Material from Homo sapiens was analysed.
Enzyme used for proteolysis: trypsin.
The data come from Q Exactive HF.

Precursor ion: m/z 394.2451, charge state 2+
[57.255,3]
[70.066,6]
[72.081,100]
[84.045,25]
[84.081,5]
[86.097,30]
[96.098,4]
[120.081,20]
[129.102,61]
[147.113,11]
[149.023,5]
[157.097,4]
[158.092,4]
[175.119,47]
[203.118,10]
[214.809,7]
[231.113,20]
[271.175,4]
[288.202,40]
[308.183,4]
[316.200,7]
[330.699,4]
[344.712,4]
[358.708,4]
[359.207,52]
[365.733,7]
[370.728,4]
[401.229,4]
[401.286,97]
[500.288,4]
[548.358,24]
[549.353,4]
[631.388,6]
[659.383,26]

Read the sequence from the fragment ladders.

The precursor at m/z 394.2451, charge 2+, has a neutral mass of 786.476 Da.

With water plus a proton (19.018) as the starting point, the y ladder from the C-terminus reads:
y1 175.119: +156.101 = R
y2 288.202: +113.083 = L/I
y3 401.286: +113.084 = L/I
y4 548.358: +147.072 = F
y5 631.388: +83.030 = T(-18.01)
The last y ion falls 156.09 short of MH+, which corresponds to a gap, perhaps R, or G + V

Reading the b ions from the N-terminus, with a proton (1.007) as the start:
b? 157.097: +156.090 = a gap, perhaps R, or G + V
b? 500.288: +343.191 = a stretch of undetermined residues
From the final b ion to the full peptide (MH+, water subtracted): 269.18 = a gap, perhaps L/I + R

From these steps alone: [156.090]T[Dehydrated]FLLR. Leu and Ile weigh the same, so both are written L.

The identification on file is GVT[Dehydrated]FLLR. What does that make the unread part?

156.090 = GV (calculated 156.090)
Whole peptide: calculated 786.475 Da, measured 786.476.

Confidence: 0.90
Fragment matches: 72.08 (immonium V), 401.29 (y3), 129.10 (a2), 175.12 (y1), 288.20 (y2), 86.10 (immonium L/I), 548.36 (y4), 231.11 (int. T[Dehydrated]F), 120.08 (immonium F), 203.12 (int. T[Dehydrated]F-28), 365.73 (y6^2), 316.20 (y5^2), 631.39 (y5), 157.10 (b2), 158.09 (y1-17), 500.29 (b5), 271.18 (y2-17)